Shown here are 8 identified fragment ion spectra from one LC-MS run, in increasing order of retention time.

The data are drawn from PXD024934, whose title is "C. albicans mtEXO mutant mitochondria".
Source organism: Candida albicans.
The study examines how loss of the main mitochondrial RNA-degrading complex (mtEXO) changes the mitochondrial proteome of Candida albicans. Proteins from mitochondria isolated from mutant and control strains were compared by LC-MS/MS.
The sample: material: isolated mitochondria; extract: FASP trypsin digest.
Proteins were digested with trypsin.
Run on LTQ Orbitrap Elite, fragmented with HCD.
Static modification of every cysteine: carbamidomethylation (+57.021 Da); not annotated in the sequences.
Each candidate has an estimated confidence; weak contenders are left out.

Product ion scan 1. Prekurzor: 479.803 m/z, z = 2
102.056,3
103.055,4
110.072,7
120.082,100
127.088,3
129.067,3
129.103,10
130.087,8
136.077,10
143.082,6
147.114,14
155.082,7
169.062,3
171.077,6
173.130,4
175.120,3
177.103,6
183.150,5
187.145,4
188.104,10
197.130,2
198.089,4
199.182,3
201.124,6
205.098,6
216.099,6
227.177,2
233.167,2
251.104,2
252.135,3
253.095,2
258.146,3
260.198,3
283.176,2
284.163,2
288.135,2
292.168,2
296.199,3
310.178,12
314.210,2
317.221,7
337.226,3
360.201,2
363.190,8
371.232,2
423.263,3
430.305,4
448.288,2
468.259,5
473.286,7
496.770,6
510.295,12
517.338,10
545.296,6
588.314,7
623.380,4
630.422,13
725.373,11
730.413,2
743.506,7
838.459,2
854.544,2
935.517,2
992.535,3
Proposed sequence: NTLLSLGLK, confident, 99%
Intensity explained: 26% | Residues whose order the peaks leave open: N1-T2
What each peak is:
102.056,3 unassigned
103.055,4 unassigned
110.072,7 unassigned
120.082,100 unassigned
127.088,3 unassigned
129.067,3 unassigned
129.103,10 y1-H2O
130.087,8 y1-NH3
136.077,10 unassigned
143.082,6 unassigned
147.114,14 y1
155.082,7 unassigned
169.062,3 unassigned
171.077,6 unassigned
173.130,4 unassigned
175.120,3 unassigned
177.103,6 unassigned
183.150,5 unassigned
187.145,4 unassigned
188.104,10 a2
197.130,2 unassigned
198.089,4 b2-H2O
199.182,3 unassigned
201.124,6 unassigned
205.098,6 unassigned
216.099,6 b2
227.177,2 unassigned
233.167,2 unassigned
251.104,2 unassigned
252.135,3 unassigned
253.095,2 unassigned
258.146,3 int SLG
260.198,3 y2
283.176,2 unassigned
284.163,2 unassigned
288.135,2 unassigned
292.168,2 unassigned
296.199,3 int LLS-H2O
310.178,12 unassigned
314.210,2 int LLS
317.221,7 y3
337.226,3 unassigned
360.201,2 unassigned
363.190,8 unassigned
371.232,2 int LSLG
423.263,3 unassigned
430.305,4 y4
448.288,2 unassigned
468.259,5 unassigned
473.286,7 unassigned
496.770,6 unassigned
510.295,12 unassigned
517.338,10 y5
545.296,6 unassigned
588.314,7 unassigned
623.380,4 unassigned
630.422,13 y6
725.373,11 unassigned
730.413,2 unassigned
743.506,7 y7
838.459,2 unassigned
854.544,2 unassigned
935.517,2 unassigned
992.535,3 unassigned

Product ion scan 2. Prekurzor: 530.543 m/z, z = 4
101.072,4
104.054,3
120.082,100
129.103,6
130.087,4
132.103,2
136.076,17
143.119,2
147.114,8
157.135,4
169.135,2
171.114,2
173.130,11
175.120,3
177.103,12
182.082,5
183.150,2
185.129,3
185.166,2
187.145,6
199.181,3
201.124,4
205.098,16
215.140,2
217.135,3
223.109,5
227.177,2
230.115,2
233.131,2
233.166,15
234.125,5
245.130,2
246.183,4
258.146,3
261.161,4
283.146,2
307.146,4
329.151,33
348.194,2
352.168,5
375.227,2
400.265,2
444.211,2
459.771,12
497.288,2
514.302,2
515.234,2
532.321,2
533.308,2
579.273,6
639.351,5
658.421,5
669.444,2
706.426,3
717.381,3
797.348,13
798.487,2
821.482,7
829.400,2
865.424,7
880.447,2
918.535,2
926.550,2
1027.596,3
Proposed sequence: IADSGLTALSYTQELRPGVK, probable, 90%
Intensity explained: 17% | Residues whose order the peaks leave open: I1-A2, D3-G5, L6-L9, S10-Y11, L15-G18
What each peak is:
101.072,4 Q immonium
104.054,3 unassigned
120.082,100 unassigned
129.103,6 y1-H2O
130.087,4 y1-NH3
132.103,2 unassigned
136.076,17 Y immonium
143.119,2 unassigned
147.114,8 y1
157.135,4 a2
169.135,2 unassigned
171.114,2 unassigned
173.130,11 unassigned
175.120,3 unassigned
177.103,12 unassigned
182.082,5 unassigned
183.150,2 unassigned
185.129,3 b2
185.166,2 unassigned
187.145,6 unassigned
199.181,3 unassigned
201.124,4 unassigned
205.098,16 unassigned
215.140,2 unassigned
217.135,3 unassigned
223.109,5 unassigned
227.177,2 unassigned
230.115,2 unassigned
233.131,2 unassigned
233.166,15 unassigned
234.125,5 unassigned
245.130,2 unassigned
246.183,4 y2
258.146,3 unassigned
261.161,4 unassigned
283.146,2 unassigned
307.146,4 unassigned
329.151,33 unassigned
348.194,2 unassigned
352.168,5 unassigned
375.227,2 unassigned
400.265,2 unassigned
444.211,2 b5
459.771,12 unassigned
497.288,2 unassigned
514.302,2 y9(2+)
515.234,2 unassigned
532.321,2 unassigned
533.308,2 unassigned
579.273,6 unassigned
639.351,5 y11(2+)
658.421,5 unassigned
669.444,2 y6
706.426,3 unassigned
717.381,3 unassigned
797.348,13 unassigned
798.487,2 y7
821.482,7 unassigned
829.400,2 unassigned
865.424,7 unassigned
880.447,2 unassigned
918.535,2 unassigned
926.550,2 y8
1027.596,3 y9

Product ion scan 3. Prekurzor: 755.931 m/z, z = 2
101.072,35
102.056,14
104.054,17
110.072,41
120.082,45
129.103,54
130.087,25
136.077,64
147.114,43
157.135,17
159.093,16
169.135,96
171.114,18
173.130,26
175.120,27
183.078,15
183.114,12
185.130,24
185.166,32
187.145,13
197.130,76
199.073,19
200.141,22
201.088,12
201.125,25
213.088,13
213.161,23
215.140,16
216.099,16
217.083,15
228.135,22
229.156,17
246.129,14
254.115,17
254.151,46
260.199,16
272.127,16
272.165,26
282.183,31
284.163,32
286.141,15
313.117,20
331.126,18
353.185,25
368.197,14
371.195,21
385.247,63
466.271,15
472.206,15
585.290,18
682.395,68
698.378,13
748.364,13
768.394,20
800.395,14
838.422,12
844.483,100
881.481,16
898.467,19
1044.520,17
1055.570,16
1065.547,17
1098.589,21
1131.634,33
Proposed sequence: LVSISITDPAPEIR, probable, 90%
Intensity explained: 14% | Residues whose order the peaks leave open: L1-V2, S3-I4, S5-I6, T7-D8, P9-I13
What each peak is:
101.072,35 unassigned
102.056,14 E immonium
104.054,17 unassigned
110.072,41 unassigned
120.082,45 unassigned
129.103,54 unassigned
130.087,25 unassigned
136.077,64 unassigned
147.114,43 unassigned
157.135,17 unassigned
159.093,16 unassigned
169.135,96 unassigned
171.114,18 unassigned
173.130,26 unassigned
175.120,27 y1
183.078,15 unassigned
183.114,12 unassigned
185.130,24 unassigned
185.166,32 a2
187.145,13 unassigned
197.130,76 unassigned
199.073,19 unassigned
200.141,22 unassigned
201.088,12 unassigned
201.125,25 unassigned
213.088,13 unassigned
213.161,23 b2
215.140,16 unassigned
216.099,16 unassigned
217.083,15 unassigned
228.135,22 unassigned
229.156,17 unassigned
246.129,14 unassigned
254.115,17 unassigned
254.151,46 unassigned
260.199,16 unassigned
272.127,16 unassigned
272.165,26 unassigned
282.183,31 b3-H2O
284.163,32 unassigned
286.141,15 unassigned
313.117,20 unassigned
331.126,18 unassigned
353.185,25 unassigned
368.197,14 unassigned
371.195,21 unassigned
385.247,63 unassigned
466.271,15 unassigned
472.206,15 unassigned
585.290,18 unassigned
682.395,68 y6
698.378,13 unassigned
748.364,13 unassigned
768.394,20 unassigned
800.395,14 unassigned
838.422,12 unassigned
844.483,100 unassigned
881.481,16 unassigned
898.467,19 y8
1044.520,17 unassigned
1055.570,16 unassigned
1065.547,17 unassigned
1098.589,21 y10
1131.634,33 unassigned

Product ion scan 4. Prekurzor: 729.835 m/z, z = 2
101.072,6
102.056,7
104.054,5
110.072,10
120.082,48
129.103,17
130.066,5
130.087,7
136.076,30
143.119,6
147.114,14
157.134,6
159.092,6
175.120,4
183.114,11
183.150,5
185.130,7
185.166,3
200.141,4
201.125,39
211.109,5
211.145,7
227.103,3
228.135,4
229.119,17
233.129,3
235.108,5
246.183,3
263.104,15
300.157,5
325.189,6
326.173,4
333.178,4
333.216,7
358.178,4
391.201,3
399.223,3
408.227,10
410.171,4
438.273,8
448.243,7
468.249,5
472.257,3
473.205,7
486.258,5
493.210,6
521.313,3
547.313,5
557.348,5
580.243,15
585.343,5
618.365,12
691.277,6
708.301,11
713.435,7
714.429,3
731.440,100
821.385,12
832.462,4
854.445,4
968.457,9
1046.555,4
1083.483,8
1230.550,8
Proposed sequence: EVFDFLQSCGEK, confident, 99%
Intensity explained: 41% | Residues whose order the peaks leave open: E1-V2, G10-E11
What each peak is:
101.072,6 Q immonium
102.056,7 a1
104.054,5 unassigned
110.072,10 unassigned
120.082,48 F immonium
129.103,17 y1-H2O
130.066,5 unassigned
130.087,7 y1-NH3
136.076,30 unassigned
143.119,6 unassigned
147.114,14 y1
157.134,6 unassigned
159.092,6 unassigned
175.120,4 unassigned
183.114,11 unassigned
183.150,5 unassigned
185.130,7 unassigned
185.166,3 unassigned
200.141,4 unassigned
201.125,39 a2
211.109,5 b2-H2O
211.145,7 unassigned
227.103,3 unassigned
228.135,4 unassigned
229.119,17 b2
233.129,3 unassigned
235.108,5 unassigned
246.183,3 unassigned
263.104,15 unassigned
300.157,5 unassigned
325.189,6 unassigned
326.173,4 unassigned
333.178,4 y3
333.216,7 unassigned
358.178,4 b3-H2O
391.201,3 unassigned
399.223,3 unassigned
408.227,10 unassigned
410.171,4 int FDF
438.273,8 unassigned
448.243,7 unassigned
468.249,5 unassigned
472.257,3 unassigned
473.205,7 b4-H2O
486.258,5 unassigned
493.210,6 y4
521.313,3 unassigned
547.313,5 unassigned
557.348,5 unassigned
580.243,15 y5
585.343,5 unassigned
618.365,12 unassigned
691.277,6 y6-NH3
708.301,11 y6
713.435,7 unassigned
714.429,3 unassigned
731.440,100 unassigned
821.385,12 y7
832.462,4 unassigned
854.445,4 unassigned
968.457,9 y8
1046.555,4 unassigned
1083.483,8 y9
1230.550,8 y10

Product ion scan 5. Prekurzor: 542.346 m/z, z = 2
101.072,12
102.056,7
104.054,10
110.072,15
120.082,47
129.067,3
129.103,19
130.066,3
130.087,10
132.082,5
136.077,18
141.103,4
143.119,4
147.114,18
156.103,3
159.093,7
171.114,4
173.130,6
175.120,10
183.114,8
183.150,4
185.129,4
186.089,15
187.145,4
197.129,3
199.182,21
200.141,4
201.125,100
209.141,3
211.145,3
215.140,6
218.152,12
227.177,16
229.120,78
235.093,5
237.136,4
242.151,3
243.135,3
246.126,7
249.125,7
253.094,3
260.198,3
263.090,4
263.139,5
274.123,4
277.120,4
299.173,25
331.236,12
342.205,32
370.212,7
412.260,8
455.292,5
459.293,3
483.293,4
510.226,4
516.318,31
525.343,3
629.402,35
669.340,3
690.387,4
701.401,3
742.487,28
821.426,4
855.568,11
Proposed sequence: DLLLIGQLAK, confident, 99%
Intensity explained: 68% | Residues whose order the peaks leave open: D1-L2
What each peak is:
101.072,12 Q immonium
102.056,7 unassigned
104.054,10 unassigned
110.072,15 unassigned
120.082,47 unassigned
129.067,3 unassigned
129.103,19 y1-H2O
130.066,3 unassigned
130.087,10 y1-NH3
132.082,5 unassigned
136.077,18 unassigned
141.103,4 unassigned
143.119,4 int IG-CO
147.114,18 y1
156.103,3 unassigned
159.093,7 unassigned
171.114,4 int IG
173.130,6 unassigned
175.120,10 unassigned
183.114,8 unassigned
183.150,4 unassigned
185.129,4 int LA
186.089,15 int GQ
187.145,4 unassigned
197.129,3 unassigned
199.182,21 int LL-CO
200.141,4 y2-H2O
201.125,100 a2
209.141,3 unassigned
211.145,3 unassigned
215.140,6 unassigned
218.152,12 y2
227.177,16 int LL
229.120,78 b2
235.093,5 unassigned
237.136,4 unassigned
242.151,3 int QL
243.135,3 unassigned
246.126,7 unassigned
249.125,7 unassigned
253.094,3 unassigned
260.198,3 unassigned
263.090,4 unassigned
263.139,5 unassigned
274.123,4 unassigned
277.120,4 unassigned
299.173,25 int IGQ
331.236,12 y3
342.205,32 b3
370.212,7 int GQLA
412.260,8 int LIGQ
455.292,5 b4
459.293,3 y4
483.293,4 unassigned
510.226,4 unassigned
516.318,31 y5
525.343,3 unassigned
629.402,35 y6
669.340,3 unassigned
690.387,4 unassigned
701.401,3 unassigned
742.487,28 y7
821.426,4 unassigned
855.568,11 y8

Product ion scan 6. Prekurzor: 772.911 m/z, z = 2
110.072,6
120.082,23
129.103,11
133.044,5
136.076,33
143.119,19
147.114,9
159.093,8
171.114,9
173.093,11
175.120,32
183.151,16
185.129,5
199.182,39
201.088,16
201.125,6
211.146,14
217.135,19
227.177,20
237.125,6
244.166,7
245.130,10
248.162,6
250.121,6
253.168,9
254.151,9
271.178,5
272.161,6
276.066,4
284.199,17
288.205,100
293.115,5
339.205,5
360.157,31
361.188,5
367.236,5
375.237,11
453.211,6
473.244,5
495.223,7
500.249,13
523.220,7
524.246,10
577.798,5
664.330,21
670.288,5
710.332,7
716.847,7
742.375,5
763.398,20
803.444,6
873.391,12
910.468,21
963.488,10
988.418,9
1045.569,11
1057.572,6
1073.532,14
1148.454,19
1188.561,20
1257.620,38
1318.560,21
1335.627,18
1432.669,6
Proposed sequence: LRDDLETWLDLR, probable, 90%
Intensity explained: 26% | Residues whose order the peaks leave open: L1-D4, L5-E6, T7-D10
What each peak is:
110.072,6 unassigned
120.082,23 unassigned
129.103,11 unassigned
133.044,5 unassigned
136.076,33 unassigned
143.119,19 unassigned
147.114,9 unassigned
159.093,8 W immonium
171.114,9 unassigned
173.093,11 unassigned
175.120,32 y1
183.151,16 unassigned
185.129,5 unassigned
199.182,39 unassigned
201.088,16 unassigned
201.125,6 unassigned
211.146,14 unassigned
217.135,19 unassigned
227.177,20 unassigned
237.125,6 unassigned
244.166,7 unassigned
245.130,10 unassigned
248.162,6 unassigned
250.121,6 unassigned
253.168,9 b2-NH3
254.151,9 unassigned
271.178,5 y2-NH3
272.161,6 unassigned
276.066,4 unassigned
284.199,17 unassigned
288.205,100 y2
293.115,5 unassigned
339.205,5 unassigned
360.157,31 unassigned
361.188,5 unassigned
367.236,5 unassigned
375.237,11 unassigned
453.211,6 unassigned
473.244,5 unassigned
495.223,7 unassigned
500.249,13 b4
523.220,7 unassigned
524.246,10 unassigned
577.798,5 unassigned
664.330,21 unassigned
670.288,5 unassigned
710.332,7 unassigned
716.847,7 unassigned
742.375,5 b6
763.398,20 unassigned
803.444,6 y6
873.391,12 unassigned
910.468,21 unassigned
963.488,10 unassigned
988.418,9 unassigned
1045.569,11 y8
1057.572,6 unassigned
1073.532,14 unassigned
1148.454,19 unassigned
1188.561,20 unassigned
1257.620,38 b10
1318.560,21 unassigned
1335.627,18 unassigned
1432.669,6 unassigned
Likely co-fragmented peptide: IPFDYFVSSDLSR/2 at m/z 773.38, with b2 = 211.146; y3 = 375.237; b4 = 473.244; y6 = 664.330; y7 = 763.398; y8 = 910.468; y9 = 1073.532; y10 = 1188.561; y11 = 1335.627

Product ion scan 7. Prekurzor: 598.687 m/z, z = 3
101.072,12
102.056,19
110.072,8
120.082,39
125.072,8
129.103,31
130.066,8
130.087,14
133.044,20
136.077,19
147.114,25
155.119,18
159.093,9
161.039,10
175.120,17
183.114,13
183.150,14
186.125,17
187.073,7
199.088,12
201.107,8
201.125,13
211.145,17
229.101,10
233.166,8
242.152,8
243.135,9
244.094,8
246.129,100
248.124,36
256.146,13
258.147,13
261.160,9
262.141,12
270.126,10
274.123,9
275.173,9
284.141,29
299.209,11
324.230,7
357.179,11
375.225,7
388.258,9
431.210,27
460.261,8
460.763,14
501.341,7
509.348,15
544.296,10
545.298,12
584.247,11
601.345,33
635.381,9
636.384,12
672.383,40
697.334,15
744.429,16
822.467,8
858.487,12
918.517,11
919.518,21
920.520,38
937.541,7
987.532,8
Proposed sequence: GKIPIIADELNELIQK, confident, 99%
Intensity explained: 27% | Residues whose order the peaks leave open: G1-K2, P4-I5, I6-E9, N11-E12
What each peak is:
101.072,12 Q immonium
102.056,19 E immonium
110.072,8 unassigned
120.082,39 unassigned
125.072,8 unassigned
129.103,31 y1-H2O
130.066,8 unassigned
130.087,14 y1-NH3
133.044,20 unassigned
136.077,19 unassigned
147.114,25 y1
155.119,18 unassigned
159.093,9 unassigned
161.039,10 unassigned
175.120,17 unassigned
183.114,13 unassigned
183.150,14 unassigned
186.125,17 b2
187.073,7 unassigned
199.088,12 unassigned
201.107,8 unassigned
201.125,13 unassigned
211.145,17 unassigned
229.101,10 unassigned
233.166,8 unassigned
242.152,8 unassigned
243.135,9 unassigned
244.094,8 unassigned
246.129,100 unassigned
248.124,36 unassigned
256.146,13 unassigned
258.147,13 y2-NH3
261.160,9 unassigned
262.141,12 unassigned
270.126,10 unassigned
274.123,9 unassigned
275.173,9 y2
284.141,29 unassigned
299.209,11 b3
324.230,7 int IPI
357.179,11 int ELN
375.225,7 unassigned
388.258,9 y3
431.210,27 unassigned
460.261,8 unassigned
460.763,14 b9-NH3(2+)
501.341,7 y4
509.348,15 b5
544.296,10 unassigned
545.298,12 unassigned
584.247,11 unassigned
601.345,33 unassigned
635.381,9 unassigned
636.384,12 unassigned
672.383,40 unassigned
697.334,15 unassigned
744.429,16 y6
822.467,8 unassigned
858.487,12 unassigned
918.517,11 unassigned
919.518,21 unassigned
920.520,38 b9-NH3
937.541,7 b9
987.532,8 unassigned

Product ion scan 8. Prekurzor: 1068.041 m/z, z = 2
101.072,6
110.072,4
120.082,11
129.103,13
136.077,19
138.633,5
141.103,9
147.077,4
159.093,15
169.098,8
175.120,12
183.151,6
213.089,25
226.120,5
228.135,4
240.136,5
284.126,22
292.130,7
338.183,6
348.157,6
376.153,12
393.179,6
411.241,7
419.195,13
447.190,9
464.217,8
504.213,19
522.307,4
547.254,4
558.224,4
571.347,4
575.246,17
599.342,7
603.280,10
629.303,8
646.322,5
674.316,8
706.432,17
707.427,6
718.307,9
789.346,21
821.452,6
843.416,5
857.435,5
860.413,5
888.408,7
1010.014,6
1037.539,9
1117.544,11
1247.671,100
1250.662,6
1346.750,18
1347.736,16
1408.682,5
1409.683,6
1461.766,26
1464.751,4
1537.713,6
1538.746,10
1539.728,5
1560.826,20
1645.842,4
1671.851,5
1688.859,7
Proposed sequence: APDYQVDVPISEDLAALYR, confident, 99%
Intensity explained: 69% | Residues whose order the peaks leave open: A1-P2, P9-I10, S11-E12, L14-A15, A16-L17
What each peak is:
101.072,6 Q immonium
110.072,4 unassigned
120.082,11 unassigned
129.103,13 unassigned
136.077,19 Y immonium
138.633,5 unassigned
141.103,9 a2
147.077,4 unassigned
159.093,15 unassigned
169.098,8 b2
175.120,12 y1
183.151,6 unassigned
213.089,25 int PD
226.120,5 unassigned
228.135,4 int QV
240.136,5 unassigned
284.126,22 b3
292.130,7 int YQ
338.183,6 y2
348.157,6 unassigned
376.153,12 int PDY
393.179,6 unassigned
411.241,7 unassigned
419.195,13 a4
447.190,9 b4
464.217,8 unassigned
504.213,19 int PDYQ
522.307,4 y4
547.254,4 a5
558.224,4 b5-NH3
571.347,4 unassigned
575.246,17 b5
599.342,7 unassigned
603.280,10 int PDYQV
629.303,8 unassigned
646.322,5 a6
674.316,8 b6
706.432,17 y6
707.427,6 unassigned
718.307,9 int PDYQVD
789.346,21 b7
821.452,6 y7
843.416,5 unassigned
857.435,5 unassigned
860.413,5 unassigned
888.408,7 b8
1010.014,6 unassigned
1037.539,9 y9
1117.544,11 unassigned
1247.671,100 y11
1250.662,6 unassigned
1346.750,18 y12
1347.736,16 unassigned
1408.682,5 unassigned
1409.683,6 unassigned
1461.766,26 y13
1464.751,4 unassigned
1537.713,6 unassigned
1538.746,10 unassigned
1539.728,5 unassigned
1560.826,20 y14
1645.842,4 unassigned
1671.851,5 y15-NH3
1688.859,7 y15